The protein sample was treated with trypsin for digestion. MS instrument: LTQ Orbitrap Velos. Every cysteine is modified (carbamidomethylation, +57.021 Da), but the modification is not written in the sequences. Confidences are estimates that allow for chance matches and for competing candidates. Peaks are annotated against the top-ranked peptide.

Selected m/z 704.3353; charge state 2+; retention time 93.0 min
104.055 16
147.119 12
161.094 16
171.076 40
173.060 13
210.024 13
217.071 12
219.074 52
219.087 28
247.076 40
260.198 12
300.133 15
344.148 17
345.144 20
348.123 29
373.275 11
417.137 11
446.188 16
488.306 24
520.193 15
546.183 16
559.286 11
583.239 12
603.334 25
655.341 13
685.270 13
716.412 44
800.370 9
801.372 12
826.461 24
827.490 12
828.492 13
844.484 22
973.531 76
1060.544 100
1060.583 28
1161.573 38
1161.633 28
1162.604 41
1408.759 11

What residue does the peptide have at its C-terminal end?
The residue is lysine (K).

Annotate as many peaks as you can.
260.198  y2 +LK
373.275  y3 +I
488.306  y4 +D
603.334  y5 +D
716.412  y6 +L
844.484  y7 +Q
973.531  y8 +E
1060.544  y9 +S
247.076  b2 +DM
348.123  b3 +T
826.461  y7-H2O
417.137  b4-H2O
546.183  b5-H2O
344.148  LDD internal
446.188  TSEQ internal
104.055  imm M

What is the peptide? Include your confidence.
DMTSEQLDDILK 99%

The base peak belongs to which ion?
Peak m/z 1060.544 -> y9: the last 9 residues (SEQLDDILK), charge 1+.

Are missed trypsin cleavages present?
There are none.

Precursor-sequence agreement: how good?
m/z calculated: 704.3372. Resulting error: -2.7 ppm.